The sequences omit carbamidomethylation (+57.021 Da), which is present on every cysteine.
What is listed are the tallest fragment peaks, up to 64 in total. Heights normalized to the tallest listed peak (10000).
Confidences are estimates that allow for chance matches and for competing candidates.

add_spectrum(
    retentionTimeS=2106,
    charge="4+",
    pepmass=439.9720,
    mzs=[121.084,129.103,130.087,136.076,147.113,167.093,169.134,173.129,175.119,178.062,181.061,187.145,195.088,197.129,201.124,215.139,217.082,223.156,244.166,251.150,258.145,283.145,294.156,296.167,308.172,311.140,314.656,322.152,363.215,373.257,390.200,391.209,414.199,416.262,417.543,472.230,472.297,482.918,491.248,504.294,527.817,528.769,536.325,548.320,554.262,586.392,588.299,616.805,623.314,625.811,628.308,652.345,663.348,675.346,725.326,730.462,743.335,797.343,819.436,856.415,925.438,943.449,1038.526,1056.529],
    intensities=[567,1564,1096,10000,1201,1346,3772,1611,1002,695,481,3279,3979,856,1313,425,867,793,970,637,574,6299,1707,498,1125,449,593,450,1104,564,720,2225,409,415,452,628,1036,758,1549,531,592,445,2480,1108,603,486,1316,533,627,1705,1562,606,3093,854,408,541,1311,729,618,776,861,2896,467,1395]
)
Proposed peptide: FYPVGHISLDHTNEK
Estimated confidence: very high, 99%
Close rivals: none close
Modified residues: none
Chemical formula: C80H117N21O24
Precursor error: +0.5 ppm
Share of listed intensity explained: 71%
Cleavages seen: 11 of 14
Observed mass: 1755.859 Da
Labelled peaks: 147.113 -> y1 +K; 390.200 -> y3 +NE; 491.248 -> y4 +T; 628.308 -> y5 +H; 314.656 -> y5++; 743.335 -> y6 +D; 856.415 -> y7 +L; 943.449 -> y8 +S; 472.230 -> y8++; 1056.529 -> y9 +I; 528.769 -> y9++; 625.811 -> y11++ +GH; 417.543 -> y11+++; 675.346 -> y12++ +V; 482.918 -> y13+++ +P; 311.140 -> b2 +FY; 129.103 -> y1-H2O; 130.087 -> y1-NH3; 258.145 -> y2-H2O; 725.326 -> y6-H2O; 925.438 -> y8-H2O; 1038.526 -> y9-H2O; 588.299 -> y10-H2O++; 616.805 -> y11-H2O++; 283.145 -> a2; 167.093 -> int GH-CO; 169.134 -> int PV-CO; 173.129 -> int IS-CO; 195.088 -> int GH; 197.129 -> int PV; 201.124 -> int IS; 223.156 -> int HI-CO; 251.150 -> int HI; 294.156 -> int VGH; 308.172 -> int GHI; 391.209 -> int PVGH; 504.294 -> int PVGHI; 136.076 -> immonium Y

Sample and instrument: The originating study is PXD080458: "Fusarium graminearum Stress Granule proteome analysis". Sampled organism(s): Fusarium graminearum. Recorded for this sample: extract: stress granule-enriched fraction. Proteins were proteolysed with trypsin. These spectra were measured on Q Exactive.